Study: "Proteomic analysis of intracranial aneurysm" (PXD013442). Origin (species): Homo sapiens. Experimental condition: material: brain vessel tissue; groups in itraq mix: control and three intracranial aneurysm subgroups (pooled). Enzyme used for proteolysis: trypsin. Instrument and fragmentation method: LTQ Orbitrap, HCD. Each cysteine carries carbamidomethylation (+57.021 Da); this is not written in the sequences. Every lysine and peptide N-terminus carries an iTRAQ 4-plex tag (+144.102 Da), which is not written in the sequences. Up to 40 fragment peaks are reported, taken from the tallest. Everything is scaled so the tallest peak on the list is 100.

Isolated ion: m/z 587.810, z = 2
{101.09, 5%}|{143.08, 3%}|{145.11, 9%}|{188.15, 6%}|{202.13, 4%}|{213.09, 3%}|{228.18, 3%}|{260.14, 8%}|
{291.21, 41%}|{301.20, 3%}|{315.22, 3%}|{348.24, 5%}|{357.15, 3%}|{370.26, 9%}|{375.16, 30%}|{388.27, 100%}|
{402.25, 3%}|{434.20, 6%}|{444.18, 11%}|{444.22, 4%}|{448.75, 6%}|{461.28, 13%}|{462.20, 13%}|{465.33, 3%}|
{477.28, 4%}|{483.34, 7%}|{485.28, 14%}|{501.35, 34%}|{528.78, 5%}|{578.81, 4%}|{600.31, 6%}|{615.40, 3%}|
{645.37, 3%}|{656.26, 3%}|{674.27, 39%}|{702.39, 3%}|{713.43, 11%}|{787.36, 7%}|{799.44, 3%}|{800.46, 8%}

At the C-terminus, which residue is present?
K = lysine.

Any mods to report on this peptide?
No modification to report.

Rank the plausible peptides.
DDSPDLPK [99%]

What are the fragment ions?
145.11 cleaved tag; 213.09 int(PD); 260.14 b1; 291.21 y1; 357.15 b2-H2O; 370.26 y2-H2O; 375.16 b2; 388.27 y2; 434.20 a3; 444.18 b3-H2O; 462.20 b3; 483.34 y3-H2O; 501.35 y3; 578.81 precursor-H2O^2; 656.26 b5-H2O; 674.27 b5; 713.43 y5; 787.36 b6; 800.46 y6

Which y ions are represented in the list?
y1, y2, y3, y5 and y6.